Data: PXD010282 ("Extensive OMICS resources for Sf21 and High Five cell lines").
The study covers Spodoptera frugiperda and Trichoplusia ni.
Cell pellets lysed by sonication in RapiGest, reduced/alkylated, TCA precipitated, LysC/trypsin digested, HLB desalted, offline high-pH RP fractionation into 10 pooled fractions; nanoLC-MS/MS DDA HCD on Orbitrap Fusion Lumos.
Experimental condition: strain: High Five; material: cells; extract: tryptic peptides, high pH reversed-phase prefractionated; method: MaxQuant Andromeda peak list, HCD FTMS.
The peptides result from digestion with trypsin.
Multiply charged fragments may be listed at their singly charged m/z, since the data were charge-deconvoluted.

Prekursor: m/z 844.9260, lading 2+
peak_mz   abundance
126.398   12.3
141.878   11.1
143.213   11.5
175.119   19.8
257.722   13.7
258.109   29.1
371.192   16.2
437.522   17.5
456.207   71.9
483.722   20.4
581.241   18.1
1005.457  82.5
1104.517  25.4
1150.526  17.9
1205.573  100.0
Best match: QEIITVDSSQQTSPR, probability 0.90
Theoretical neutral mass: 1687.8377 Da | Bonds covered: 6 of 14 | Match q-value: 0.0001 | Species: Trichoplusia ni
Fragment ions: 175.119: y1; 258.109: b2; 371.192: b3; 1005.457: y9; 1104.517: y10; 1205.573: y11